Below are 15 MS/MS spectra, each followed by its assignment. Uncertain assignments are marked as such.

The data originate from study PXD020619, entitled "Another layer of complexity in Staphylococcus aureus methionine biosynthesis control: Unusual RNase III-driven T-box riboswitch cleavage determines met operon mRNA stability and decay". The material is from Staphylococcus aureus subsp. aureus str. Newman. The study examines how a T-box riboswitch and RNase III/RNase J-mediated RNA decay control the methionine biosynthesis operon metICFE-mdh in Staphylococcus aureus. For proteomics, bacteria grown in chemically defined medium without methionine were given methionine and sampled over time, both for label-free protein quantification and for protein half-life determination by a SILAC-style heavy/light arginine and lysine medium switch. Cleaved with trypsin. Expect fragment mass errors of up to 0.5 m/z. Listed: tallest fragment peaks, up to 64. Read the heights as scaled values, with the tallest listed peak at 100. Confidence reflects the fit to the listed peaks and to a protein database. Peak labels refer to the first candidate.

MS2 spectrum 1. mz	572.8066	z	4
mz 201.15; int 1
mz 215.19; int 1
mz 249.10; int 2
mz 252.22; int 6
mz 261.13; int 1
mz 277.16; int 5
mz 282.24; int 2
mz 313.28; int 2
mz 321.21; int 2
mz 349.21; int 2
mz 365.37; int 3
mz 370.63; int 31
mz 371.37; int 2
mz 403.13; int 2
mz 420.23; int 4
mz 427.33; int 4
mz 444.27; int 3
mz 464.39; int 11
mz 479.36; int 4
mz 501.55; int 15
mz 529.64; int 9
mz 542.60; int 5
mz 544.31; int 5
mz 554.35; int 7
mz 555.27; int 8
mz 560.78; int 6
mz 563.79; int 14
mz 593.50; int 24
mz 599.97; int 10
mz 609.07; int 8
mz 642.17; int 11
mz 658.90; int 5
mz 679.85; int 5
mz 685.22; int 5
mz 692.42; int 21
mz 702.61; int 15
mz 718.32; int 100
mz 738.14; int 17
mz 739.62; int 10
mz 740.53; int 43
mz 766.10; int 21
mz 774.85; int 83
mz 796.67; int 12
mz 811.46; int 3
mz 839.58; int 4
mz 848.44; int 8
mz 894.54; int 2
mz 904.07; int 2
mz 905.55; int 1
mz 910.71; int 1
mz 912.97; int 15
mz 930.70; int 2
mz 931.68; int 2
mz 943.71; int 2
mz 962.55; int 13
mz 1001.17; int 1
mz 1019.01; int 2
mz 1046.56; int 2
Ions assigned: 365.37 = y3 +LPK(+8.01), 464.39 = y4 +V, 593.50 = y5 +E, 740.53 = y6 +F, 370.63 = y6++, 427.33 = y7++ +L, 718.32 = b12++, 774.85 = b13++ +L, 848.44 = b14++ +F, 912.97 = b15++ +E, 962.55 = b16++ +V, 349.21 = b3-H2O, 766.10 = b13-H2O++, 839.58 = b14-H2O++, 904.07 = b15-H2O++, 642.17 = b16+++ or y11++
Peptide call: R(+10.01)ISEIEK(+8.01)MEEDGLFEVLPK(+8.01) 99%
Modified residues: a heavy SILAC label on R1, a heavy SILAC label on K7 and a heavy SILAC label on K19
Backbone bonds with an ion: 5 of 18
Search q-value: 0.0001
Source protein: Small ribosomal subunit protein uS2 (rpsB, A6QGF6)

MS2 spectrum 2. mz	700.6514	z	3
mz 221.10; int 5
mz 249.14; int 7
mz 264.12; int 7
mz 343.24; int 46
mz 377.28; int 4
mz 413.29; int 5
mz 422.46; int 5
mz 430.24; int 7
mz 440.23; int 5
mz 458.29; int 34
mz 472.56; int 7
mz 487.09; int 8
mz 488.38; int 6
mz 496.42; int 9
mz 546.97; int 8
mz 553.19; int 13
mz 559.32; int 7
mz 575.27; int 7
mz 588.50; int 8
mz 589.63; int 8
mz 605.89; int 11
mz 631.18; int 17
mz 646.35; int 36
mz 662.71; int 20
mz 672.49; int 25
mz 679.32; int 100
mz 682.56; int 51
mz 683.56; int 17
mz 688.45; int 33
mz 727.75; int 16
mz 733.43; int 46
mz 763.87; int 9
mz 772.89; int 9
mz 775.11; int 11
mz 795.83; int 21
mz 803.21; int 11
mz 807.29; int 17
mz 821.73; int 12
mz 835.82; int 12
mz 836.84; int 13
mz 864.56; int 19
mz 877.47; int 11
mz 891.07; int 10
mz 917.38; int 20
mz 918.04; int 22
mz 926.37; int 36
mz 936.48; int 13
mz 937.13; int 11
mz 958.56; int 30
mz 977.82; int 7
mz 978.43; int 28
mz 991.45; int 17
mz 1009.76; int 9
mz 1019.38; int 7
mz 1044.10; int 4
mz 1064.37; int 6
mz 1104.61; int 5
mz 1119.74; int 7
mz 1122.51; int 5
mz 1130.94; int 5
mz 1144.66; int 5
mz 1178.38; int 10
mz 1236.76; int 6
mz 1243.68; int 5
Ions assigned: 430.24 = y3 +NMR(+10.01), 559.32 = y4 +E, 646.35 = y5 +S, 733.43 = y6 +S, 864.56 = y7 +M, 978.43 = y8 +N, 1178.38 = y10 +SL, 891.07 = y15++, 926.37 = y16++ +A, 249.14 = b2 +TF, 1009.76 = b9, 1122.51 = b10 +L, 1236.76 = b11 +N, 727.75 = b13++ +MS, 835.82 = b15++ +SE, 958.56 = b17++ +NM, 413.29 = y3-NH3, 496.42 = b9-H2O++, 1104.61 = b10-H2O, 221.10 = a2
Peptide call: TFASDWLTSLNMSSENMR(+10.01) 99%
Modified residues: a heavy SILAC label on R18
Backbone bonds with an ion: 11 of 17
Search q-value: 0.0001
Source protein: Glycine--tRNA ligase (glyQS, A6QHA8)

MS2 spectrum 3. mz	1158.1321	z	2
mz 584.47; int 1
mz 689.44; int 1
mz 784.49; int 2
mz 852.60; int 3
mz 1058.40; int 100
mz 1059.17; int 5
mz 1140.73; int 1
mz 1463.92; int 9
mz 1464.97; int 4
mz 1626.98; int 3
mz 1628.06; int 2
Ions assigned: 584.47 = y5, 784.49 = y7 +SI, 1463.92 = y13, 1626.98 = y14 +Y, 1058.40 = y18++, 689.44 = b6, 852.60 = b7 +Y, 1464.97 = y13 isotope, 1628.06 = y14 isotope
Peptide call: SLPPFFYPLNELISIGQMIK(+8.01) 90%
Modified residues: a heavy SILAC label on K20
Backbone bonds with an ion: 5 of 19
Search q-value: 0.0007
Source protein: Transcriptional regulator, GntR family protein (NWMN_1186, A0A0H3K8E7)

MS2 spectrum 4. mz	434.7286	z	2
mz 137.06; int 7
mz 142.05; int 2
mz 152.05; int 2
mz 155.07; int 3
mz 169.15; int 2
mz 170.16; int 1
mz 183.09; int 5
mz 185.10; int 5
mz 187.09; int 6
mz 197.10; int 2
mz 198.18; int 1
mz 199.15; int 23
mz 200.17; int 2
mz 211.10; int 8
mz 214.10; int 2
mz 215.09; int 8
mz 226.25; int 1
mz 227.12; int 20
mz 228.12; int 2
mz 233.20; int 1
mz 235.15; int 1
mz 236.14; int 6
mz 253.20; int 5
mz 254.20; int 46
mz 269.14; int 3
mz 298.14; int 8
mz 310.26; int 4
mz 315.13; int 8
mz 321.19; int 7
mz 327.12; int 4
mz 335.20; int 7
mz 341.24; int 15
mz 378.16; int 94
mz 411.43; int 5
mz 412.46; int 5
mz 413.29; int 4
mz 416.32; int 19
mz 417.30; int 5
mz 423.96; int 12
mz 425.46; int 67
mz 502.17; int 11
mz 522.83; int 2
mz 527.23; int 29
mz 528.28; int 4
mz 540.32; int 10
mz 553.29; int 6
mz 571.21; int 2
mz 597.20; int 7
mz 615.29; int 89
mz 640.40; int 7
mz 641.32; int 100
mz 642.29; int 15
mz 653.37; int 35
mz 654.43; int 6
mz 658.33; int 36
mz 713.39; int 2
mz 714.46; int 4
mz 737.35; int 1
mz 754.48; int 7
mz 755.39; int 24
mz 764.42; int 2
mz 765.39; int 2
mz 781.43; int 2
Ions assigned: 155.07 = y1 +K(+8.01), 254.20 = y2 +V, 571.21 = y5 +DSD, 658.33 = y6 +S, 755.39 = y7 +P, 378.16 = y7++, 211.10 = b2 +LP, 298.14 = b3 +S, 615.29 = b6 +DSD, 714.46 = b7 +V, 137.06 = y1-H2O, 236.14 = y2-H2O, 553.29 = y5-H2O, 640.40 = y6-H2O, 641.32 = y6-NH3, 597.20 = b6-H2O, 183.09 = a2, 425.46 = p-H2O++, 642.29 = y6-NH3 isotope
Peptide call: LPSDSDVK(+8.01) 99%
Modified residues: a heavy SILAC label on K8
Backbone bonds with an ion: 5 of 7
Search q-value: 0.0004
Source protein: Uncharacterized protein (NWMN_2283, A0A0H3KA78)

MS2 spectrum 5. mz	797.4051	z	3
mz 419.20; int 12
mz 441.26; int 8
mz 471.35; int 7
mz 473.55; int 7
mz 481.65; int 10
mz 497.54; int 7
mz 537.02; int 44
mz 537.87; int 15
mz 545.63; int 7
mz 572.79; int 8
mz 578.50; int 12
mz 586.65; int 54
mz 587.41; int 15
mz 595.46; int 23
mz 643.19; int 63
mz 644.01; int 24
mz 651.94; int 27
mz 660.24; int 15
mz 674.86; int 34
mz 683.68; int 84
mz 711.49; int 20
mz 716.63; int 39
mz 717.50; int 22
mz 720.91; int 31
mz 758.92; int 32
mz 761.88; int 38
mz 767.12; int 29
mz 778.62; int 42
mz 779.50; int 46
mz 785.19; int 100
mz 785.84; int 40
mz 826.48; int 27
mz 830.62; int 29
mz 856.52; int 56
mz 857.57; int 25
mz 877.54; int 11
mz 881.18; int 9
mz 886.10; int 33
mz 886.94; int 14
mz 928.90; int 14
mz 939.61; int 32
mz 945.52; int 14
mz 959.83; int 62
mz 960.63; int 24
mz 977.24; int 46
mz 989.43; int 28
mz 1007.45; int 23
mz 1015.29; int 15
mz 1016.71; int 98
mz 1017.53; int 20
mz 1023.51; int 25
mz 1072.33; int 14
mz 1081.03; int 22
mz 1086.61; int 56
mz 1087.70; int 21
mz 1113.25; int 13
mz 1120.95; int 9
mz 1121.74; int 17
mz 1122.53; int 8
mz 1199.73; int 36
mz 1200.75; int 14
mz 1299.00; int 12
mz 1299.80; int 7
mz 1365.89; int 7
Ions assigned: 856.52 = y8, 497.54 = y9++ +H, 1365.89 = y12 +PFQ, 683.68 = y12++, 886.10 = y15++ +EFE, 959.83 = y16++ +F, 1016.71 = y17++ +N, 1081.03 = y18++ +K, 720.91 = y18+++, 758.92 = y19+++ +N, 1023.51 = b8, 767.12 = b12++, 1015.29 = b17++, 1072.33 = b18++ or y18-NH3++, 1121.74 = b19++ or y10, 857.57 = y8 isotope
Peptide call: NNKNFEFEPFQHPITGELVK isolated at M+2 95%
Modified residues: none
Backbone bonds with an ion: 9 of 19
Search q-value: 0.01
Source protein: 16S rRNA (cytosine(967)-C(5))-methyltransferase (NWMN_1127, A0A0H3KCD6)

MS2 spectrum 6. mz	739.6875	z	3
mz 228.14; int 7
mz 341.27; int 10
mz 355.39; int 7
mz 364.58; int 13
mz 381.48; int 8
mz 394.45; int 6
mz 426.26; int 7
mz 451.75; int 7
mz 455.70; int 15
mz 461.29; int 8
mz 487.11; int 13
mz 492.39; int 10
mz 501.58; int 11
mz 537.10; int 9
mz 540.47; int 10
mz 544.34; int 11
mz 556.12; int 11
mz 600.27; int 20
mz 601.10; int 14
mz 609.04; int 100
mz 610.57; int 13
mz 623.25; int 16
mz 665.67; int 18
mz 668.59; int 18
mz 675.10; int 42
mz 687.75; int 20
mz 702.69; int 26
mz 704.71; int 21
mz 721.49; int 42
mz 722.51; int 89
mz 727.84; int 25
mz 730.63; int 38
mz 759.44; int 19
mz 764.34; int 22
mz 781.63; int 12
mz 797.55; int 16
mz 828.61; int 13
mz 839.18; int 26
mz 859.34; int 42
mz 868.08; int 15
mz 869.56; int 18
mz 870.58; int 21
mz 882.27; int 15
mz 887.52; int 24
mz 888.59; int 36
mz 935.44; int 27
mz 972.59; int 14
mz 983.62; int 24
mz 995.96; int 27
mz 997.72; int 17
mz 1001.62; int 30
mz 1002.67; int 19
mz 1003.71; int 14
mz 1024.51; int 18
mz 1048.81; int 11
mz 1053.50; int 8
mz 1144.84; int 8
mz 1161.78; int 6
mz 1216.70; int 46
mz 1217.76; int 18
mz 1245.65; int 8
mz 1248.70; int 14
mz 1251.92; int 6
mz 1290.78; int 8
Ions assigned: 972.59 = y8, 487.11 = y8++, 1216.70 = y10 +PF, 609.04 = y10++, 665.67 = y11++ +I, 995.96 = y18++, 228.14 = b2 +QV, 888.59 = b9, 1001.62 = b10 +I, 501.58 = b10++, 1245.65 = b12 +PF, 870.58 = b9-H2O, 983.62 = b10-H2O, 492.39 = b10-H2O++, 859.34 = b16++ or y7, 1002.67 = b10 isotope, 1217.76 = y10 isotope
Peptide call: QVVSAATAC(+57.02)IPFLENDDSNR(+10.01) 90%
Modified residues: carbamidomethylation on C9 and a heavy SILAC label on R20
Backbone bonds with an ion: 4 of 19
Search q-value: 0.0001
Source protein: DNA-directed RNA polymerase subunit beta (rpoB, A6QEJ4)

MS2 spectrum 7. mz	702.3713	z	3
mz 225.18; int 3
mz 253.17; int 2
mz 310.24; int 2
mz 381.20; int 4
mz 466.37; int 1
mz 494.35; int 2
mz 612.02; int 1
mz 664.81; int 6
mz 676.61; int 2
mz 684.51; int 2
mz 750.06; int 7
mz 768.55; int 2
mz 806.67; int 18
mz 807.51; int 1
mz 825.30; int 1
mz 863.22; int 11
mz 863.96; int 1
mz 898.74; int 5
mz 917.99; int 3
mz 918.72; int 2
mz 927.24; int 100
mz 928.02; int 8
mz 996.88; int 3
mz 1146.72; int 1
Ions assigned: 750.06 = y12++, 806.67 = y13++ +L, 898.74 = y15++ +AI, 927.24 = y16++ +G, 253.17 = b2 +(+26.02)-IL, 310.24 = b3 +G, 381.20 = b4 +A, 494.35 = b5 +I, 917.99 = y16-H2O++, 225.18 = a2, 863.22 = y14++ or b15-H2O++
Peptide call: (+26.02)-ILGAILFEQTMDREVESK 35%

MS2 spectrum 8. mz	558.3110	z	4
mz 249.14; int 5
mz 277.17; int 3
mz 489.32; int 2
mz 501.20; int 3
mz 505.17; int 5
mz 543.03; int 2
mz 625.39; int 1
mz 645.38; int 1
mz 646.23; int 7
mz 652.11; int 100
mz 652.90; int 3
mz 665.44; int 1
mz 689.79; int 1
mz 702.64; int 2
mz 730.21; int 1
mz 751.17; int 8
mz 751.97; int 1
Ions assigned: 652.11 = y17+++, 277.17 = b2 +YI
Peptide call: YIPLTEK(+8.01)DK(+8.01)QEMLQTIGAK(+8.01) 70%

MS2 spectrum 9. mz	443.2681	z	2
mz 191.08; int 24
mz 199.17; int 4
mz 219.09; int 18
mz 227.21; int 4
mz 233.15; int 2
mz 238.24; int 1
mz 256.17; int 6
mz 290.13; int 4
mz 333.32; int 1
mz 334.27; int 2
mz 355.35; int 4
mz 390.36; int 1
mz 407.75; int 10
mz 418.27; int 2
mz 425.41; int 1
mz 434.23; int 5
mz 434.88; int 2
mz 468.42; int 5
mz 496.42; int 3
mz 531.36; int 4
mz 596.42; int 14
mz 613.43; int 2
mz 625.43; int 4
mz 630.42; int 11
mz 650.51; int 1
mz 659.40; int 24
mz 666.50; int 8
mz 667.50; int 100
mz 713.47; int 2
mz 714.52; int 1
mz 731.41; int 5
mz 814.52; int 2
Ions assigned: 256.17 = y2 +TK(+8.01), 355.35 = y3 +V, 468.42 = y4 +L, 596.42 = y5 +Q, 667.50 = y6 +A, 334.27 = y6++, 814.52 = y7 +F, 407.75 = y7++, 219.09 = b2 +AF, 290.13 = b3 +A, 418.27 = b4 +Q, 531.36 = b5 +L, 630.42 = b6 +V, 731.41 = b7 +T, 238.24 = y2-H2O, 613.43 = b6-NH3, 713.47 = b7-H2O, 191.08 = a2, 434.23 = p-H2O++
Peptide call: AFAQLVTK(+8.01) 99%
Modified residues: a heavy SILAC label on K8
Backbone bonds with an ion: 7 of 7
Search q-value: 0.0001
Source protein: Large ribosomal subunit protein bL20 (rplT, A6QHL2)

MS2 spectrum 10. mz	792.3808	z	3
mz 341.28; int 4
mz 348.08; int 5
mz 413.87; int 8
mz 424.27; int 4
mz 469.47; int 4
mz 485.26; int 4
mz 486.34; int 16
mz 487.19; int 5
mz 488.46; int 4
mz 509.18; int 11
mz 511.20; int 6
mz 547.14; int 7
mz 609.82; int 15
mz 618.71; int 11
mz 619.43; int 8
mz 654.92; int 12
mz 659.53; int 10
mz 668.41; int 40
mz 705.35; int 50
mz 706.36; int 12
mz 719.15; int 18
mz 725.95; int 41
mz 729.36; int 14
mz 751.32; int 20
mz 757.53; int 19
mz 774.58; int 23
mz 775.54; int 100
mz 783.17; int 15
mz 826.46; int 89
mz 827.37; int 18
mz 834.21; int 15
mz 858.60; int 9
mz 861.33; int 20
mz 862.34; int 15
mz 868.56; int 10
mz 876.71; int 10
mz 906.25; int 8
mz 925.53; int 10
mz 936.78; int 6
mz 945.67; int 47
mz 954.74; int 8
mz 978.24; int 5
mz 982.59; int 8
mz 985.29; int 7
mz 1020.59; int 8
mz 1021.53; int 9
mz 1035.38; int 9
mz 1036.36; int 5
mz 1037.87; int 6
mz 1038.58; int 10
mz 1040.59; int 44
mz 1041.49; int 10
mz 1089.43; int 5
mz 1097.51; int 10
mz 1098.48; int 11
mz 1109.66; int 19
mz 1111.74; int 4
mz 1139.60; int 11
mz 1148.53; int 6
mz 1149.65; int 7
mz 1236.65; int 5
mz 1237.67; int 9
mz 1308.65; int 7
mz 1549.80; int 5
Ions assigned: 486.34 = y4, 826.46 = y7 +PDQ, 413.87 = y7++, 925.53 = y8 +V, 1040.59 = y9 +D, 1139.60 = y10 +V, 1021.53 = b8, 511.20 = b8++, 1236.65 = b10 +SQ, 618.71 = b10++, 668.41 = b11++ +V, 725.95 = b12++ +D, 1549.80 = b13 +V, 775.54 = b13++, 945.67 = b16++ +PDQ, 609.82 = b10-H2O++, 659.53 = b11-H2O++, 729.36 = y6 or b6, 487.19 = y4 isotope, 827.37 = y7 isotope, 1041.49 = y9 isotope
Peptide call: NR(+10.01)GYDIEYSQVDVPDQPSFK(+8.01) 90%
Modified residues: a heavy SILAC label on R2 and a heavy SILAC label on K20
Backbone bonds with an ion: 6 of 19
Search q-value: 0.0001
Source protein: ATP synthase gamma chain (atpG, A6QIU8)

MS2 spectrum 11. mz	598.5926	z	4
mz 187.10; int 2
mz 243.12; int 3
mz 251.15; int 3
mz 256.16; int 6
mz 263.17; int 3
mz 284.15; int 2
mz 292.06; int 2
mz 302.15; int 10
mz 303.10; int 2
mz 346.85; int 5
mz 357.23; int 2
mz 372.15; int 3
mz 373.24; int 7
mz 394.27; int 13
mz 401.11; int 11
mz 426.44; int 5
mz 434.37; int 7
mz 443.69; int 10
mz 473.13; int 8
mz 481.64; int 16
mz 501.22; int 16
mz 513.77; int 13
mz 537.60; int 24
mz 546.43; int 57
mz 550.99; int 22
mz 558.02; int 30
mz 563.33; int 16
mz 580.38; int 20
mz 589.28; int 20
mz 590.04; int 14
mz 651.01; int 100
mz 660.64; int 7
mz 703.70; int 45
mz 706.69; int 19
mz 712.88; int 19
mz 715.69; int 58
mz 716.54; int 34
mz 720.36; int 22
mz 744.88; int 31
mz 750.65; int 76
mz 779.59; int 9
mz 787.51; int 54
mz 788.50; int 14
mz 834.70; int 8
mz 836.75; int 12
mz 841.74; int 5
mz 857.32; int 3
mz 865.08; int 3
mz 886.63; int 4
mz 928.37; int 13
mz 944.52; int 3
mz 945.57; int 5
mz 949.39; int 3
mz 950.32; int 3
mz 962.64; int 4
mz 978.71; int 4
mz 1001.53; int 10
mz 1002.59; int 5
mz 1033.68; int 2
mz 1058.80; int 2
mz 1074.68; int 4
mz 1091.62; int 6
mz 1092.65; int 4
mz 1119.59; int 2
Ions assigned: 292.06 = y2 +HK(+8.01), 787.51 = y7, 394.27 = y7++, 886.63 = y8 +V, 443.69 = y8++, 1001.53 = y9 +D, 550.99 = y10++ +V, 651.01 = y12++ +IS, 715.69 = y13++ +E, 779.59 = y14++ +Q, 836.75 = y15++ +N, 558.02 = y15+++, 712.88 = y19+++, 750.65 = y20+++ +I, 256.16 = b3 +AAI, 357.23 = b4 +T, 720.36 = b7 +HLL, 834.70 = b8 +N, 962.64 = b9 +Q, 481.64 = b9++, 1091.62 = b10 +E, 546.43 = b10++, 589.28 = b6-H2O, 944.52 = b9-H2O, 945.57 = b9-NH3, 1074.68 = b10-NH3, 501.22 = y9++ or y4-NH3, 788.50 = y7 isotope, 1002.59 = y9 isotope, 1092.65 = b10 isotope
Peptide call: AAITHLLNQEISVDVPATLLHK(+8.01) 99%
Modified residues: a heavy SILAC label on K22
Backbone bonds with an ion: 12 of 21
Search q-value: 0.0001
Source protein: Glucosamine-6-phosphate deaminase (nagB, A6QEM2)

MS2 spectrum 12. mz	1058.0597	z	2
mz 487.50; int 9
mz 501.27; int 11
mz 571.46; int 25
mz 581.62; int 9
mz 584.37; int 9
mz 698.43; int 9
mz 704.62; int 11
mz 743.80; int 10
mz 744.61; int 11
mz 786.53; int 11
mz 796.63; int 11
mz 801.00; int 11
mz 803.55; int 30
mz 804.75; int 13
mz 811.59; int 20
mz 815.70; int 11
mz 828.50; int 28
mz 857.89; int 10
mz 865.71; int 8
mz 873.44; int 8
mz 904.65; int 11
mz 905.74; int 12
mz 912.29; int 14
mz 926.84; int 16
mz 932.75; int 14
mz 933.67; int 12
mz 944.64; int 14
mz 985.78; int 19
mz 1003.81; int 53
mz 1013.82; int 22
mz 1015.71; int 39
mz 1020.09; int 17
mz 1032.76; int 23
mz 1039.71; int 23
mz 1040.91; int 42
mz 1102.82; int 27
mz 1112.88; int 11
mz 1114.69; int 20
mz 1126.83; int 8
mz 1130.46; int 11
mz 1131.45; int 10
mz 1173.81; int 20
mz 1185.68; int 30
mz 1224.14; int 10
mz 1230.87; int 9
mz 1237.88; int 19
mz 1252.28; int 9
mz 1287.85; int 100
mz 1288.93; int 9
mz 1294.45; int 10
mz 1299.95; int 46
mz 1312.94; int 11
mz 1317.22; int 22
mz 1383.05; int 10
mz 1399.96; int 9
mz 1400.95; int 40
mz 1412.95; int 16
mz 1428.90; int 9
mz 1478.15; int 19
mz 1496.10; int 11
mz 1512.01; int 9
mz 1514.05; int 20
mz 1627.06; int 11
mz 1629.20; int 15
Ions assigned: 803.55 = y7, 932.75 = y8 +E, 1003.81 = y9 +A, 1102.82 = y10 +V, 1173.81 = y11 +A, 1287.85 = y12 +N, 501.27 = b4, 828.50 = b7 +DLV, 1013.82 = b9 +NA, 1112.88 = b10 +V, 1312.94 = b12 +AE, 1512.01 = b14 +QA, 1627.06 = b15 +D, 786.53 = y7-NH3, 811.59 = b7-NH3, 1288.93 = y12 isotope
Peptide call: (+26.02)-MNKTDLVNAVAEQADLTKK 60%

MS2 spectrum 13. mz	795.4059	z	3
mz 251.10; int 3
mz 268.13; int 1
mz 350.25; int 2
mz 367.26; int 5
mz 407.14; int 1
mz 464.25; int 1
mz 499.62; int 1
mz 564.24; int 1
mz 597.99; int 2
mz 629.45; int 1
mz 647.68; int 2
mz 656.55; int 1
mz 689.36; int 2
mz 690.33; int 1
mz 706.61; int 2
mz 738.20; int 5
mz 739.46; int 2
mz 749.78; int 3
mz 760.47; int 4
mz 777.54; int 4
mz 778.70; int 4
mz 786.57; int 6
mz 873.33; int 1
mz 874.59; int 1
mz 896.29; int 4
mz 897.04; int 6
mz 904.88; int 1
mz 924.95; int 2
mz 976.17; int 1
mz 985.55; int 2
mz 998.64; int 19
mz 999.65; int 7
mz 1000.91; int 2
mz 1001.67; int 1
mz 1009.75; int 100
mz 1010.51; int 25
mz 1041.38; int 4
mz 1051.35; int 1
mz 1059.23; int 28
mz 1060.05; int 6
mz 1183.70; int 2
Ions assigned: 896.29 = y14++, 1009.75 = y16++ +PE, 1059.23 = y17++ +V, 706.61 = y17+++, 367.26 = b3 +(+26.02)-LKV, 1041.38 = b17++, 251.10 = b2-NH3, 350.25 = b3-NH3
Peptide call: (+26.02)-LKVPEPVNQNIYEMNREER 40%

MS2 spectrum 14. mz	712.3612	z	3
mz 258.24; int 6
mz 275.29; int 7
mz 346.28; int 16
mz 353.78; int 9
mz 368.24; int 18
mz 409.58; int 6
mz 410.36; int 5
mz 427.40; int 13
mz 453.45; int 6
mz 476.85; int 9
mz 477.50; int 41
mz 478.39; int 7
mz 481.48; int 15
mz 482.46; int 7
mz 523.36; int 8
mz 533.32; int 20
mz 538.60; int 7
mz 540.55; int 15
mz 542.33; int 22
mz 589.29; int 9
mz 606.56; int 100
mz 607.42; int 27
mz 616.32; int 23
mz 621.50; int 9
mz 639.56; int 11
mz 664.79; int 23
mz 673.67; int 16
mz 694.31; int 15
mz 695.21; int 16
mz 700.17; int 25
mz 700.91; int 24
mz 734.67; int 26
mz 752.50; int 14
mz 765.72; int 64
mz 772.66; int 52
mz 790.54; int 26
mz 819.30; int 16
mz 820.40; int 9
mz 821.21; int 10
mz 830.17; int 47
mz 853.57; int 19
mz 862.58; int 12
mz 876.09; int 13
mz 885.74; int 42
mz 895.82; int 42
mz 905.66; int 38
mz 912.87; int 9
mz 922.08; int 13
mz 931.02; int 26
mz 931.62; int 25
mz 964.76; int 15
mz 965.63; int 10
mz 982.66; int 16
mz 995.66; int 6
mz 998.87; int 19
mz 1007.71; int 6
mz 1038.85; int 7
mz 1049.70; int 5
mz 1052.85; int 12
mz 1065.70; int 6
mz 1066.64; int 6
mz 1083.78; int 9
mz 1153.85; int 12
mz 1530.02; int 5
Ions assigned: 275.29 = y2 +QK, 346.28 = y3 +A, 477.50 = y4 +M, 606.56 = y5 +E, 790.54 = y7 +AI, 905.66 = y8 +D, 1052.85 = y9 +F, 1153.85 = y10 +T, 368.24 = b3 +(+26.02)-VNQ, 481.48 = b4 +I, 538.60 = b5 +G, 639.56 = b6 +T, 752.50 = b7 +L, 853.57 = b8 +T, 982.66 = b9 +E, 1083.78 = b10 +T, 542.33 = b10++, 616.32 = b11++ +F, 673.67 = b12++ +D, 1530.02 = b14 +AI, 765.72 = b14++, 830.17 = b15++ +E, 895.82 = b16++ +M, 931.02 = b17++ +A, 258.24 = y2-NH3, 589.29 = y5-NH3, 621.50 = b6-H2O, 734.67 = b7-H2O, 1065.70 = b10-H2O, 1066.64 = b10-NH3, 700.17 = b13-H2O++, 821.21 = b15-H2O++, 922.08 = b17-H2O++, 478.39 = y4 isotope, 482.46 = b4 isotope, 607.42 = y5 isotope
Peptide call: (+26.02)-VNQIGTLTETFDAIEMAQK 85%
Modified residues: an acetaldehyde adduct on the N-terminus
Backbone bonds with an ion: 14 of 18
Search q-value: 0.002
Source protein: Enolase (eno, A6QF85)

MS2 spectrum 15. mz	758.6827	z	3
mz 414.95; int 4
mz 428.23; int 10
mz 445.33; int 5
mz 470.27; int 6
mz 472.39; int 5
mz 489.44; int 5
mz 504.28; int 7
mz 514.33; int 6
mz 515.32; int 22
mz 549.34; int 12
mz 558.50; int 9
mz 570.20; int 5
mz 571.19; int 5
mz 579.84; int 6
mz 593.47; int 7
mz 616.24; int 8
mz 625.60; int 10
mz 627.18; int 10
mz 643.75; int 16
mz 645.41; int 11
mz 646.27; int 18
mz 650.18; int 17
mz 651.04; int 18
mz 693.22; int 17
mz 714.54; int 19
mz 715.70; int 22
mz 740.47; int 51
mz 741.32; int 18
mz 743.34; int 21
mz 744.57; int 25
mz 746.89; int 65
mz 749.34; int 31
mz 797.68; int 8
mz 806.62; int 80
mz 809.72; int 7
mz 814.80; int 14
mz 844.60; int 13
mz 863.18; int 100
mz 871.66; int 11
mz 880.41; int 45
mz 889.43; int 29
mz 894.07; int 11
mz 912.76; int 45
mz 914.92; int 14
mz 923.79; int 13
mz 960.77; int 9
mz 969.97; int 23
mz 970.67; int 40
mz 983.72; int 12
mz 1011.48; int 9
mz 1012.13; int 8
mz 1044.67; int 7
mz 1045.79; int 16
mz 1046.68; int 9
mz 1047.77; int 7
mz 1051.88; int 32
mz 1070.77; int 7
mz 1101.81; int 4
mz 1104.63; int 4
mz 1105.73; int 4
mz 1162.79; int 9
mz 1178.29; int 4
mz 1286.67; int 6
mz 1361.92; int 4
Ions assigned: 428.23 = y4, 515.32 = y5 +S, 646.27 = y6 +M, 889.43 = y8 +EN, 445.33 = y8++, 983.72 = b9, 1070.77 = b10 +S, 1286.67 = b12 +SE, 643.75 = b12++, 814.80 = b15++ +VEN, 880.41 = b16++ +M, 923.79 = b17++ +S, 1045.79 = b20++ +GGE, 743.34 = y7-NH3, 871.66 = b16-H2O++, 914.92 = b17-H2O++
Peptide call: DVGLGHYQLSSEVENMSGGER(+10.01) 90%
Modified residues: a heavy SILAC label on R21
Backbone bonds with an ion: 8 of 20
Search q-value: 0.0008
Source protein: ABC transporter, ATP-binding protein (NWMN_2353, A0A0H3KAB0)